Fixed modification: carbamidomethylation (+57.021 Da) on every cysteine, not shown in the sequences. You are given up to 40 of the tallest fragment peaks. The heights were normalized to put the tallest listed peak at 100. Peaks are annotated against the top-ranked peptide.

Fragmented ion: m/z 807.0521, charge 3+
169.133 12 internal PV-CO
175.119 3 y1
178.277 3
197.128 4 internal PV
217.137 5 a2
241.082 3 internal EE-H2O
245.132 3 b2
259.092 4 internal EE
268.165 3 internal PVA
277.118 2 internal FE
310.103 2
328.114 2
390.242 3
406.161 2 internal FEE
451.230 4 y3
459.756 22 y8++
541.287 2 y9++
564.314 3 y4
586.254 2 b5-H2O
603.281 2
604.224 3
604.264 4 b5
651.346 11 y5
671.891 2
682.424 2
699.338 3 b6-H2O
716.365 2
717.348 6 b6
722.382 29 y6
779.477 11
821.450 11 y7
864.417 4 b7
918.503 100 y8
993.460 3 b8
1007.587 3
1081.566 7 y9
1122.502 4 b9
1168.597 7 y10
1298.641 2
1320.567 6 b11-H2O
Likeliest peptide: LMQ[Deamidated]TEIFEEESYPVASLFER
Est. probability: 95%
PTMs: deamidation on Q3
Error: +1.8 ppm
Explained intensity: 88%

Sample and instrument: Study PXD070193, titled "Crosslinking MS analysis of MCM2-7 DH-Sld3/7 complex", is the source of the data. Taxon: Saccharomyces cerevisiae. Experimental condition: run type: fraction series; material: purified MCM2-7 double hexamer-Sld3/Sld7 protein complex; treatment: BS3 crosslinking; dose: 5 mM BS3; extract: tryptic peptides, size exclusion enriched crosslinked peptides; fraction: SEC fraction 8. Proteins were digested with trypsin. Data acquired on Orbitrap Fusion Lumos.